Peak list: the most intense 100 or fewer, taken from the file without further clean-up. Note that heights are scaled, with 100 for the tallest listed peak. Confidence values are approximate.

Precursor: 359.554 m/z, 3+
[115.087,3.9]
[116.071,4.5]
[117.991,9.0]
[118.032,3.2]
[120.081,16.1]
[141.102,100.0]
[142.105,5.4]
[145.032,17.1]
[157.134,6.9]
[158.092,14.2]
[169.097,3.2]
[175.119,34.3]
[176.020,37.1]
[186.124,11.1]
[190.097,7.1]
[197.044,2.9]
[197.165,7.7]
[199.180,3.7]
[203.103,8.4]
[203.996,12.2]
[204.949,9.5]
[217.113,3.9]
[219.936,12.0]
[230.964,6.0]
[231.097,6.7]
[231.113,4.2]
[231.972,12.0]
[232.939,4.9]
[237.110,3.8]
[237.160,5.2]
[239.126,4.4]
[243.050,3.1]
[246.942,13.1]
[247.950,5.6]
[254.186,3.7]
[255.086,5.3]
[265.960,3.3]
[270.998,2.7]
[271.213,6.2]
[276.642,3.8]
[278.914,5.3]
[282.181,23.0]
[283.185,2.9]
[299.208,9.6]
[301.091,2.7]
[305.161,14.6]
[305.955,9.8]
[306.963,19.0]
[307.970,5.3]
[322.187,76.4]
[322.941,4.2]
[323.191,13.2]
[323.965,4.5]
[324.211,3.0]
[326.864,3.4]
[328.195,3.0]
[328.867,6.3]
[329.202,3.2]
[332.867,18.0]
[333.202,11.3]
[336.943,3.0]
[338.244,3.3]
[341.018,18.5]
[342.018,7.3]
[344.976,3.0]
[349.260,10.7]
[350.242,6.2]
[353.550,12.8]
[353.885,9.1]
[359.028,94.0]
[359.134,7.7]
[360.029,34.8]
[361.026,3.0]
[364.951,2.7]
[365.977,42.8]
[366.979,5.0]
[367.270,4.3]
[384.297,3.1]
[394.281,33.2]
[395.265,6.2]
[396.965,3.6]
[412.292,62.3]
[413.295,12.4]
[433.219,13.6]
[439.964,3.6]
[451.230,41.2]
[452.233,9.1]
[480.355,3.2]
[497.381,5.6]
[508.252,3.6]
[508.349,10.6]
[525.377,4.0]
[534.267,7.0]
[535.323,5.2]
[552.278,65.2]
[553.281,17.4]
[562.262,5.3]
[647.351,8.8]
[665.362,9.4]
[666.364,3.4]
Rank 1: K(cam)LLLTEFR, 0.60 / (cam)-KLLLTEFR, 0.30
Protein's organism: Homo sapiens
Neutral mass: 1075.640 Da
Assigned peaks for the leading candidate: y1 = 175.119 | y2 = 322.187 | y3 = 451.230 | y4 = 552.278 | y4 2+ = 276.642 | y5 = 665.362 | b2 = 299.208 | b3 = 412.292 | b4 = 525.377 | y1-NH3 = 158.092 | y2-NH3 = 305.161 | y3-H2O = 433.219 | y3-H2O 2+ = 217.113 | y4-H2O = 534.267 | y5-H2O = 647.351 | b2-NH3 = 282.181 | b2-H2O 2+ = 141.102 | b3-H2O = 394.281 | b3-NH3 = 395.265 | b4-NH3 = 508.349 | b4-H2O 2+ = 254.186 | a2 = 271.213 | a3 = 384.297 | a4 = 497.381 | parent-H2O 3+ = 353.550 | int. TE-CO = 203.103 | int. TE = 231.097 | immonium F = 120.081 | b2-NH3 13C = 283.185 | y2 13C = 323.191 | parent-H2O 3+ 13C = 353.885 | b3 13C = 413.295 | y3 13C = 452.233 | y4 13C = 553.281 | y5 13C = 666.364

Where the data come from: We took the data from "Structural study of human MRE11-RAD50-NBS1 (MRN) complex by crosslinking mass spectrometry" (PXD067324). The analysed material came from Homo sapiens. Sample details: material: purified recombinant MRN complex with ATM and DNA; strain: Expi293F (expression host); treatment: BS3 crosslinking with 80 bp dsDNA, ATP and ATM; extract: in-gel trypsin digest. Proteins were cut into peptides with trypsin. Data acquired on Orbitrap Exploris 480. Fragment m/z values are singly charged equivalents where a charge could be assigned, and as recorded otherwise.